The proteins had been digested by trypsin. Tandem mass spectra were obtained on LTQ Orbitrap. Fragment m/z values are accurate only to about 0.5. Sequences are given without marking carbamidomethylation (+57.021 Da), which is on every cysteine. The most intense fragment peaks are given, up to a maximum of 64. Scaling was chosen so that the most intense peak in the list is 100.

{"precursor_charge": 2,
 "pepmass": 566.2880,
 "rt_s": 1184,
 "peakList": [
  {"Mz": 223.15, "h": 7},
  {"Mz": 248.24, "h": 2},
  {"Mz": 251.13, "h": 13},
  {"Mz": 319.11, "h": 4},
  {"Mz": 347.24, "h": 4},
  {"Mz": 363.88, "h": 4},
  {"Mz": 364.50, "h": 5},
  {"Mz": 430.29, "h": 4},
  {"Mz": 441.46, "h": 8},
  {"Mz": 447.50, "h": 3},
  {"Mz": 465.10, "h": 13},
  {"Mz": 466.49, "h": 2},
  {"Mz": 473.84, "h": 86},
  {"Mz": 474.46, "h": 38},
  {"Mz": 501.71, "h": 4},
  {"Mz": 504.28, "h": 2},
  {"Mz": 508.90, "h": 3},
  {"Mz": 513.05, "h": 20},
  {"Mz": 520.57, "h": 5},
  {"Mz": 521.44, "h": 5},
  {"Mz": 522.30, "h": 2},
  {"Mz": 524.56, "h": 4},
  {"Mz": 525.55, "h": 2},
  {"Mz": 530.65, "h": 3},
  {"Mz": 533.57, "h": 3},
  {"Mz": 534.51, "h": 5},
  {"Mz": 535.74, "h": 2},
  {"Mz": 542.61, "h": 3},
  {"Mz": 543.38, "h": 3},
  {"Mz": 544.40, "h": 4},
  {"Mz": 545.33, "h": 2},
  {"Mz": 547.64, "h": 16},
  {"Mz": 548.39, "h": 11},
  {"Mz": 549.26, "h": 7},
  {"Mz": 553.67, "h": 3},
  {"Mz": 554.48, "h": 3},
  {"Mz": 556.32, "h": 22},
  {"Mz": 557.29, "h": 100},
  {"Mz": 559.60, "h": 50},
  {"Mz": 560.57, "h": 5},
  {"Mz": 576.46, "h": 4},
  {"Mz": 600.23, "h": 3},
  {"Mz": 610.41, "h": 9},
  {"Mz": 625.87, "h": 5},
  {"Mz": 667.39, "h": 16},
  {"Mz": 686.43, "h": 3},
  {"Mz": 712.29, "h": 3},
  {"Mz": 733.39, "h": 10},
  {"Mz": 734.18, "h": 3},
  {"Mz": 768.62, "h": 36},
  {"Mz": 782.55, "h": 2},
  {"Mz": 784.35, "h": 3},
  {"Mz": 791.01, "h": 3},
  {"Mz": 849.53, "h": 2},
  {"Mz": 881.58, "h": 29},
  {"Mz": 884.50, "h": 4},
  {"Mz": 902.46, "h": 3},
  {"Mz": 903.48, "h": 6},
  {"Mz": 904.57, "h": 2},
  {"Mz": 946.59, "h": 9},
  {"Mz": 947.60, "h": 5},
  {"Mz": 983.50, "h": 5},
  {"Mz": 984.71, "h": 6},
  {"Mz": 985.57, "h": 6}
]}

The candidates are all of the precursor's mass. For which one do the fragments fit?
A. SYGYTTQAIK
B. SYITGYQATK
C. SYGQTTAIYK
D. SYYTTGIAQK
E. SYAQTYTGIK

Candidate B. Matched b and y ions stand at 6 for A, 14 for B, 5 for C, 5 for D and 5 for E.

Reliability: almost certain, 99%
Marked peaks: 223.15 (a2+), 248.24 (y2+), 251.13 (b2+), 430.29 (y4-NH3+), 504.28 (b5-H2O+), 557.29 (parent-H2O++), 610.41 (y5+), 667.39 (y6+), 768.62 (y7+), 881.58 (y8+), 884.50 (b8+), 985.57 (b9+)